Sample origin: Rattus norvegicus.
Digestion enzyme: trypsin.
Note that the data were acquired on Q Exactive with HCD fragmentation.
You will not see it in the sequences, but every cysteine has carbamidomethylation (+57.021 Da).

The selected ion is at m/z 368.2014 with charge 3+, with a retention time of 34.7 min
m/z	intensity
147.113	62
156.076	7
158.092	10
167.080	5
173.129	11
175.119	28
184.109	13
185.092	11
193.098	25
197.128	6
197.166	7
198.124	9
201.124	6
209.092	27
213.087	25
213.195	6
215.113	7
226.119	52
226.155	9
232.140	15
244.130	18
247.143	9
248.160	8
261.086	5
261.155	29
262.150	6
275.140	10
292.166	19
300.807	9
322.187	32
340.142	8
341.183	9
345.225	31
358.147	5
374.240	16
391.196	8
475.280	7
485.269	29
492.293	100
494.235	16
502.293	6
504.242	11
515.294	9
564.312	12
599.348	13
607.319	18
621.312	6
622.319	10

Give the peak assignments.
ion	m/z
y1	147.113
y2	261.155
y3	374.240
y4	502.293
y5	599.348
b2	292.166
b4	504.242
y2-NH3	244.130
y4-NH3	485.269
b2-NH3	275.140
KPD internal	341.183

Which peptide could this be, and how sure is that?
YKPDPQINK (0.99)

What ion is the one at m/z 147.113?
m/z 147.113, ion y1, the last residue (K), charge 1+.